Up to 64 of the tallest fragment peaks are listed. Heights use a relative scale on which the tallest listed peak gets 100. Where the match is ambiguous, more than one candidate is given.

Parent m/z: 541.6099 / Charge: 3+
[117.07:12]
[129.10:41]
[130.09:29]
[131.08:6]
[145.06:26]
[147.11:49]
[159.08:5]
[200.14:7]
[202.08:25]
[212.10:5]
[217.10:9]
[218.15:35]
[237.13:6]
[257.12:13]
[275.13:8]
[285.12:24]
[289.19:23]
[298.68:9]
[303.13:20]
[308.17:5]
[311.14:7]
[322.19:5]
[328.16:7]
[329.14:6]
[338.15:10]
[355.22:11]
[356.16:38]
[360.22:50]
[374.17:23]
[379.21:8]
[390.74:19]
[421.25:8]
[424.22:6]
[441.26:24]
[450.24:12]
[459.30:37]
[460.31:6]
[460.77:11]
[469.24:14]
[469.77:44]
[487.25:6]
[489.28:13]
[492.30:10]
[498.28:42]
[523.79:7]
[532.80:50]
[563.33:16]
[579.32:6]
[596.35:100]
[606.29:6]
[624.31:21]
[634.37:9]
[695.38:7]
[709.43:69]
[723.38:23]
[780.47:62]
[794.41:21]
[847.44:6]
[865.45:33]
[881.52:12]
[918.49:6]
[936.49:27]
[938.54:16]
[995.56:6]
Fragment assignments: 723.38 b7-18, 794.41 b8-18
Proposed peptide: RIPGSTEAFSHQHR (prob. 60%); else IAHQHFIQETEAAK (prob. 15%)
More than one sequence is compatible with the scan.
Likely also present: SGGTALHVAAAK, charge 2, m/z 541.80; its peaks: 145.06 b2, 147.11 y1, 202.08 b3, 218.15 y2, 289.19 y3, 303.13 b4, 360.22 y4, 374.17 b5, 459.30 y5, 487.25 b6, 596.35 y6, 624.31 b7, 709.43 y7, 780.47 y8, 865.45 b10, 881.52 y9, 936.49 b11, 938.54 y10, 995.56 y11

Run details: Sampled organism(s): Mus musculus. Recorded for this sample: strain: NRAS-mutated mouse melanoma cells; material: cultured melanoma cells; medium: HAM F-12 with 10% fetal bovine serum; extract: anti-ARAF immunoprecipitation, on-bead tryptic digest. Digestion: trypsin. MS2 spectra: HCD, acquired on Q Exactive HF-X.